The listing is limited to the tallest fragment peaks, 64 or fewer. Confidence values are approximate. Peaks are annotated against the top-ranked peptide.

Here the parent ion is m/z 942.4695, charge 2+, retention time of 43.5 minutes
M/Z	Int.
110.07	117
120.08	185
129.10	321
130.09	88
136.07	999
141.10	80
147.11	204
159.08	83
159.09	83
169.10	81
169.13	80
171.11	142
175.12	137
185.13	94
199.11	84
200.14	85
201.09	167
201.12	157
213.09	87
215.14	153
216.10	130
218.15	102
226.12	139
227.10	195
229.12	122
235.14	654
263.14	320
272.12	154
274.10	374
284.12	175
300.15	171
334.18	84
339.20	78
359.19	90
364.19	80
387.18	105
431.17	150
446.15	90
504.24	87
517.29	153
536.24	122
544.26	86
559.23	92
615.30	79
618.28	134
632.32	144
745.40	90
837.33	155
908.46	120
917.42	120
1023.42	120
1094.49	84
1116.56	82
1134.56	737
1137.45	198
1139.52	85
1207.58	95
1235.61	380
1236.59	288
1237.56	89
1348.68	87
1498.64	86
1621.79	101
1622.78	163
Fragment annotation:
ion	m/z
y1 +K	147.11
y2 +A	218.15
y5 +ALD	517.29
y6 +D	632.32
y7 +L	745.40
y8 +Y	908.46
y10 +PE	1134.56
y11 +T	1235.61
y12 +I	1348.68
y15 +TGD	1621.79
b2 +YV	263.14
b3 +T	364.19
b5 +GD	536.24
b10	1139.52
y1-18	129.10
y1-17	130.09
y2-18	200.14
y2-17	201.12
y6-17	615.30
y10-18	1116.56
a2	235.14
internal TG	159.08
internal TP-28	171.11
internal AL	185.13
internal TP	199.11
internal IT	215.14
internal PE	227.10
internal DI	229.12
internal TGD	274.10
internal LDA	300.15
internal TGDI	387.18
internal PEYLD	618.28
Imm-Y	136.07
Suggested sequence: YVTGDITPEYLDALDAK
Confidence: 99%
PTMs: none
Calculated monoisotopic mass: 1882.9200 Da
Precursor mass error: +2.3 ppm
Matched intensity: 64%
Backbone bonds with an ion: 11 of 16
Neutral mass: 1882.924 Da

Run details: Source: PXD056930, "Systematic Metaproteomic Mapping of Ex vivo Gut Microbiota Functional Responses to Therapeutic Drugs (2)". Experimental condition: organism: human gut metagenome; material: feces (ex vivo cultured gut microbiota). Peptides were generated by digestion with trypsin. Tandem mass spectra were obtained on Orbitrap Exploris 480 by means of HCD fragmentation.